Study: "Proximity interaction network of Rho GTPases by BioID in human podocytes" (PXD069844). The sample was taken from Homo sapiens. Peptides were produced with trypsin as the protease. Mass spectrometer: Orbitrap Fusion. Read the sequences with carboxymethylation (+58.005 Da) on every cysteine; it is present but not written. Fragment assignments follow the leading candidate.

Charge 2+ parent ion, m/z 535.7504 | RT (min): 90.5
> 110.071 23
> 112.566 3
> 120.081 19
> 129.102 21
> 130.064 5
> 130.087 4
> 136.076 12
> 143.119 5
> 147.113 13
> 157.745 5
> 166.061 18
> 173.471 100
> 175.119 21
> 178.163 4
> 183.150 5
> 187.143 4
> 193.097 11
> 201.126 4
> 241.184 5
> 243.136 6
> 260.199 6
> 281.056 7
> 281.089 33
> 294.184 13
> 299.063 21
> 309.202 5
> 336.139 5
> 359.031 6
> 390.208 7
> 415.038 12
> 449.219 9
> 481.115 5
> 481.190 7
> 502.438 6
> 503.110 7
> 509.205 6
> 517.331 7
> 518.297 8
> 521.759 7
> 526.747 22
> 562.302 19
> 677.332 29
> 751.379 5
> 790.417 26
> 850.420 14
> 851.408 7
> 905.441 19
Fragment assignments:
175.119,y1 +R
336.139,y2 +C
449.219,y3 +I
562.302,y4 +L
677.332,y5 +D
790.417,y6 +L
905.441,y7 +D
166.061,b1 +(+27.99)-H
281.089,b2 +D
509.205,b4 +LD
526.747,prec-H2O++
110.071,imm H
Candidates:
#1 (+27.99)-HDLDLICR [90%]
PTMs: formylation on the N-terminus | Precursor error: +0.0 ppm | Share of listed intensity explained: 38% | Precursor neutral mass: 1069.486 Da